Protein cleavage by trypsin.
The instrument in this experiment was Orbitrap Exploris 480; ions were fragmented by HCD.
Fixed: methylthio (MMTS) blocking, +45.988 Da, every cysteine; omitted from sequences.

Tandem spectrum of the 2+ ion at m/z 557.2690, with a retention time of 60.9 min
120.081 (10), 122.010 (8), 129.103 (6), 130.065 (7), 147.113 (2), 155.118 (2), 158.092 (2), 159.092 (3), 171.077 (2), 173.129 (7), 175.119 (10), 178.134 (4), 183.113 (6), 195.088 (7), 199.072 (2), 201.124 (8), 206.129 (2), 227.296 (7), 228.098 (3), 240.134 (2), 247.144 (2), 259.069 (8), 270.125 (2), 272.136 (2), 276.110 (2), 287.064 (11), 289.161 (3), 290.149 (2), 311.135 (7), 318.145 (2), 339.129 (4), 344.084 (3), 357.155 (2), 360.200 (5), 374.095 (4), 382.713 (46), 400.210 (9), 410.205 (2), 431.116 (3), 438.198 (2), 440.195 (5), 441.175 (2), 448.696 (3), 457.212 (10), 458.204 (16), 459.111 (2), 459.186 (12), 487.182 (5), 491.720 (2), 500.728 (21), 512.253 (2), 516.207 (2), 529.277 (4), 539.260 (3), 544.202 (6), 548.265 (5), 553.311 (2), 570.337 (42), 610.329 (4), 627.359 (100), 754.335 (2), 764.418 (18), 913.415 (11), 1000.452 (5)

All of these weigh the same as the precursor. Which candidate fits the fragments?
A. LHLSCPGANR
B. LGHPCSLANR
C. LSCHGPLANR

The answer is C. Matched ions (b and y): 6 for A, 6 for B and 15 for C.

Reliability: confident
Assignments:
| m/z | ion |
|---|---|
| 158.09 | y1-NH3 |
| 173.13 | a2 |
| 175.12 | y1 |
| 183.11 | b2-H2O |
| 195.09 | int HG |
| 201.12 | b2 |
| 259.07 | int CH-CO |
| 272.14 | y2-NH3 |
| 287.06 | int CH |
| 289.16 | y2 |
| 344.08 | int CHG |
| 360.20 | y3 |
| 374.10 | int SCH |
| 382.71 | y7 2+ |
| 431.12 | int SCHG |
| 448.70 | y8-NH3 2+ |
| 457.21 | y8 2+ |
| 459.19 | a4 |
| 487.18 | b4 |
| 491.72 | y9-H2O 2+ |
| 500.73 | y9 2+ |
| 516.21 | a5 |
| 544.20 | b5 |
| 548.27 | precursor-H2O 2+ |
| 553.31 | y5-NH3 |
| 570.34 | y5 |
| 610.33 | y6-NH3 |
| 627.36 | y6 |
| 754.34 | b7 |
| 764.42 | y7 |
| 913.42 | y8 |
| 1000.45 | y9 |